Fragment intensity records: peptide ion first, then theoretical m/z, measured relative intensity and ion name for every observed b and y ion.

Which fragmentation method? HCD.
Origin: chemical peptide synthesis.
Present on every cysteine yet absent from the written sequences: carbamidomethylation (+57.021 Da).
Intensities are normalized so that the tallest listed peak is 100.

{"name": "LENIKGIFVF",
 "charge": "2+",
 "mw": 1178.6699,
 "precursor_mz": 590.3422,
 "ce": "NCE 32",
 "data": [[166.086, 100, "y1"], [243.134, 34, "b2"], [265.155, 26, "y2"], [357.177, 40, "b3"], [470.261, 15, "b4"], [598.356, 4, "b5"], [655.377, 14, "b6"], [710.424, 12, "y6"], [768.461, 37, "b7"], [823.508, 4, "y7"], [915.530, 76, "b8"], [937.551, 11, "y8"], [1014.598, 14, "b9"], [1066.593, 3, "y9"]]}

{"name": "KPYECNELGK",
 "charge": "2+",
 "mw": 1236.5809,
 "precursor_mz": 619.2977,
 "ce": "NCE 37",
 "data": [[147.113, 35, "y1"], [204.134, 100, "y2"], [226.155, 27, "b2"], [317.218, 37, "y3"], [389.218, 11, "b3"], [446.261, 12, "y4"], [461.192, 5, "b7²⁺"], [518.261, 6, "b4"], [546.245, 2, "b9²⁺"], [555.250, 30, "y9²⁺"], [560.304, 15, "y5"], [678.292, 10, "b5"], [720.334, 35, "y6"], [792.334, 22, "b6"], [849.377, 46, "y7"], [921.377, 44, "b7"], [1012.440, 60, "y8"], [1034.461, 10, "b8"], [1091.483, 12, "b9"], [1109.493, 75, "y9"]]}

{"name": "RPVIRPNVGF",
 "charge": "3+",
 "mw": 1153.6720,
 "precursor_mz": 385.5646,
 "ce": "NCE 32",
 "data": [[166.086, 69, "y1"], [223.108, 14, "y2"], [254.161, 5, "b2"], [311.711, 7, "b5²⁺"], [353.230, 6, "b3"], [360.237, 4, "b6²⁺"], [417.259, 100, "b7²⁺"], [466.314, 10, "b4"], [466.793, 6, "b8²⁺"], [495.304, 32, "b9²⁺"], [622.415, 2, "b5"], [833.510, 7, "b7"]]}

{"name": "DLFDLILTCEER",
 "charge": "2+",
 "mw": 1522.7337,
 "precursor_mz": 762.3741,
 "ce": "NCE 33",
 "data": [[175.119, 11, "y1"], [229.118, 51, "b2"], [304.162, 12, "y2"], [376.187, 30, "b3"], [404.187, 2, "y6²⁺"], [433.204, 5, "y3"], [491.214, 43, "b4"], [517.271, 3, "y8²⁺"], [593.235, 21, "y4"], [604.298, 26, "b5"], [694.282, 57, "y5"], [717.382, 6, "b6"], [807.367, 100, "y6"], [920.451, 59, "y7"], [1033.535, 19, "y8"], [1148.562, 26, "y9"], [1295.630, 9, "y10"]]}

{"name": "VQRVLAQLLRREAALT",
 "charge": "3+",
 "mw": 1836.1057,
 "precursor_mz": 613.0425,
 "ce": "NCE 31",
 "data": [[120.066, 94, "y1"], [228.134, 29, "b2"], [233.150, 29, "y2"], [242.156, 9, "b4²⁺"], [384.235, 24, "b3"], [398.245, 12, "b7²⁺"], [589.380, 21, "b10²⁺"], [621.370, 15, "y11²⁺"], [660.367, 12, "y6"], [667.425, 26, "b6"], [677.912, 53, "y12²⁺"], [727.446, 100, "y13²⁺"], [795.484, 53, "b7"]]}

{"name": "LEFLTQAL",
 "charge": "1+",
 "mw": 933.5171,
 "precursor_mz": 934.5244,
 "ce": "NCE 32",
 "data": [[132.102, 9, "y1"], [203.139, 3, "y2"], [243.134, 90, "b2"], [331.198, 7, "y3"], [390.202, 100, "b3"], [432.245, 11, "y4"], [503.286, 13, "b4"], [604.334, 12, "b5"], [732.393, 4, "b6"], [803.430, 12, "b7"]]}